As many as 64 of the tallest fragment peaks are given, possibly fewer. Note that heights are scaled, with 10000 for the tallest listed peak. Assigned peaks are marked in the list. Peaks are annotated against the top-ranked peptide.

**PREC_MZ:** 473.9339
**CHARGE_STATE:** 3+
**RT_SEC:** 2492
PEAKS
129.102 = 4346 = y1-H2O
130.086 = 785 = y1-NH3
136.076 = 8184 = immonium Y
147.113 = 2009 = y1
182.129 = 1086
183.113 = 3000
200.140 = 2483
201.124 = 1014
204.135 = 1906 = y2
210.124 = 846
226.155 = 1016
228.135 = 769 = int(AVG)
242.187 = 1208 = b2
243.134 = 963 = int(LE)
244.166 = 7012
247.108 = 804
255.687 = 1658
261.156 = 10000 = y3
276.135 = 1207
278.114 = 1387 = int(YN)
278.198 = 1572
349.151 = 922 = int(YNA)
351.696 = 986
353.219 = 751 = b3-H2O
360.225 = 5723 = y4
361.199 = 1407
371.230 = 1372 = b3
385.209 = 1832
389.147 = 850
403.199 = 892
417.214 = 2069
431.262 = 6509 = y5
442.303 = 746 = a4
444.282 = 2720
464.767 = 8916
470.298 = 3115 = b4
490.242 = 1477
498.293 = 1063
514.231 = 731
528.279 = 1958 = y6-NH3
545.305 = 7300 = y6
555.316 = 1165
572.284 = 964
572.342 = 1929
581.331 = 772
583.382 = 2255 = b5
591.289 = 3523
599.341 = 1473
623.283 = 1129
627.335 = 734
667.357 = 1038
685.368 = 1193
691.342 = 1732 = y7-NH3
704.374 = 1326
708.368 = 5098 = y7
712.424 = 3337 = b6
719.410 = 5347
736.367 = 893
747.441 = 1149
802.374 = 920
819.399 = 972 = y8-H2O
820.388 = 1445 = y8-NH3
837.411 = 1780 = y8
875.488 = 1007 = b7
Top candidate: LKEVLEYNAVGGK [0.99]
Modified residues: none | Calculated mass: 1418.7769 Da | Error: +2.1 ppm | Bonds covered: 11 of 12 | Observed mass: 1418.780 Da | Order not shown by the fragments: L1-K2

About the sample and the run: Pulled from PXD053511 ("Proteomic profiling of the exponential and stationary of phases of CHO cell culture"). Sample: Cricetulus griseus. Conditions of this sample: strain: CHO-K1GS (non-antibody producing); material: cell pellet; medium: CD FortiCHO with 4 mM L-glutamine; treatment: cycloheximide before harvest; dose: 100 µg/ml for 5 min; time: 96 h (exponential phase). The peptides come from proteins digested with trypsin. Instrument: Orbitrap Eclipse (fragmentation by HCD).